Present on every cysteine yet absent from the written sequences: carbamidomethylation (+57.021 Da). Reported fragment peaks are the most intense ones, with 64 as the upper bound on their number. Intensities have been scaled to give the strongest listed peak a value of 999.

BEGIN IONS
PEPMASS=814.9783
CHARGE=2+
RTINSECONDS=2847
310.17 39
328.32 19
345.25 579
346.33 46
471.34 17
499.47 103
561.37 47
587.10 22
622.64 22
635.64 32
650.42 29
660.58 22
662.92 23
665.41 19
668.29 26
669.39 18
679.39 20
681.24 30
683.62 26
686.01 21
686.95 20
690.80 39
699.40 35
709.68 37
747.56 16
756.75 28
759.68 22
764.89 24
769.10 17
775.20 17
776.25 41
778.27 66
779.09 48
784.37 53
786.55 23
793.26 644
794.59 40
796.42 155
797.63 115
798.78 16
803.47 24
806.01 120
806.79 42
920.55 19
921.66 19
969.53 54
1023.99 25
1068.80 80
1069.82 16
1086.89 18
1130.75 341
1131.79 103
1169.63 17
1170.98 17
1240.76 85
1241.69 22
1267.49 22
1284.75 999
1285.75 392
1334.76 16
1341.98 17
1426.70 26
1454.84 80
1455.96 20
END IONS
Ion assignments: [(345.25, "y3"), (561.37, "y5"), (660.58, "y6"), (1130.75, "y10"), (499.47, "b4"), (709.68, "b6"), (969.53, "b8"), (1068.80, "b9"), (1284.75, "b11"), (1454.84, "b13"), (794.59, "a7"), (806.01, "precursor-H2O^2"), (1069.82, "b9 isotope"), (1131.79, "y10 isotope"), (1285.75, "b11 isotope"), (1455.96, "b13 isotope")]
Plausible peptides:
- TLQRPILFVTDGLR | 99%
PTMs: none; Elemental formula: C74H125N21O20; Calculated monoisotopic mass: 1627.9410 Da; Mass error: +0.7 ppm; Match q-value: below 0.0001; Order not fixed by the main ion series: T1-R4, P5-I6, L7-F8, T10-D11, G12-L13

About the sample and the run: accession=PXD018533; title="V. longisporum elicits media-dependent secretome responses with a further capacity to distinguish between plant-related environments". The biological source of the sample is Verticillium longisporum. Supernatant proteins precipitated with TCA/acetone, separated by 12% SDS-PAGE, lanes cut into ten slices, in-gel trypsin digestion; C18 PepMap nano-LC with LTQ Velos Pro MS/MS; Proteome Discoverer Sequest/Mascot search, spectral counting. Conditions of this sample: strain: Vl43; material: culture supernatant (exoproteome); medium: simulated xylem medium; time: 4 days in test medium after 4 days pre-culture. The protease here was trypsin. Acquisition details: instrument LTQ Orbitrap Velos, fragmentation CID. The fragment scans are low resolution (about ±0.5 m/z).